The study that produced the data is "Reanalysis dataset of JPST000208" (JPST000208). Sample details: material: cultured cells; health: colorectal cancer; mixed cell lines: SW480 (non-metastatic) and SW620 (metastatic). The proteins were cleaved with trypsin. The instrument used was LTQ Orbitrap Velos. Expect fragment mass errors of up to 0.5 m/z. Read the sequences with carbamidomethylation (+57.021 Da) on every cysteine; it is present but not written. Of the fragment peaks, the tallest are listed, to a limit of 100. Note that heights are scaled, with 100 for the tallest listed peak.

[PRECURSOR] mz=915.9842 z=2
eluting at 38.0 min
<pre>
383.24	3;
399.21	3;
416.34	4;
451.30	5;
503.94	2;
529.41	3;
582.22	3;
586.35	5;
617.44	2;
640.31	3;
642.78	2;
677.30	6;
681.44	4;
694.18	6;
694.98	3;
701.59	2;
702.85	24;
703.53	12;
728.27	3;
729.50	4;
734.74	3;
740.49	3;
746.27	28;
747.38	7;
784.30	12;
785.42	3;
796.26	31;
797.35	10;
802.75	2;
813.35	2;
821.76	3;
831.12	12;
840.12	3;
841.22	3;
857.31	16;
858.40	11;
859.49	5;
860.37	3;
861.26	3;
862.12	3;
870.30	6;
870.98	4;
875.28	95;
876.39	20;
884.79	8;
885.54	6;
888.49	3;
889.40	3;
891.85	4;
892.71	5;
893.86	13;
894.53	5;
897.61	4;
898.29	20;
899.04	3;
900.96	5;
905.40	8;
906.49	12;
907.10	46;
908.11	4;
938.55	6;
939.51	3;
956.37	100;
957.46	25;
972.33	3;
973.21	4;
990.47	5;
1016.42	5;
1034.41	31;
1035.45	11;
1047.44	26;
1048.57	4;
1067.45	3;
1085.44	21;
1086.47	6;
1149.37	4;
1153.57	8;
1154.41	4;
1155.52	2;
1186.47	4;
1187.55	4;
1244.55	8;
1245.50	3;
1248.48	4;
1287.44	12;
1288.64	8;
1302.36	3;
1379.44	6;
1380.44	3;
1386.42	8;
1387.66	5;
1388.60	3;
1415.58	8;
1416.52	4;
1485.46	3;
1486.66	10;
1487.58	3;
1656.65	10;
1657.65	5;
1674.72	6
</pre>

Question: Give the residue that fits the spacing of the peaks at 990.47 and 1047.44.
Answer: Gap 56.97: glycine (G), residue mass 57.02.

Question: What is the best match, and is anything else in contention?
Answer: LGSAVVTRGDECGLALGR [0.99]

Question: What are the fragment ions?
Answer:
  399.21 y4-NH3+
  586.35 y6+
  728.27 y7-H2O+
  746.27 y7+
  747.38 y7+ M+1
  784.30 b8+
  785.42 b8+ M+1
  813.35 a9+
  831.12 y16++
  857.31 y8-H2O+
  858.40 y8-H2O+ M+1
  875.28 y8+
  876.39 y8+ M+1
  907.10 parent-H2O++
  956.37 b10+
  957.46 b10+ M+1
  972.33 y9-H2O+
  990.47 y9+
  1047.44 y10+
  1048.57 y10+ M+1
  1067.45 b11-H2O+
  1085.44 b11+
  1086.47 b11+ M+1
  1186.47 y11-NH3+
  1187.55 y11-NH3+ M+1
  1245.50 b12+
  1287.44 y12-NH3+
  1288.64 y12-NH3+ M+1
  1415.58 b14+
  1416.52 b14+ M+1
  1486.66 b15+
  1487.58 b15+ M+1
  1656.65 b17+
  1657.65 b17+ M+1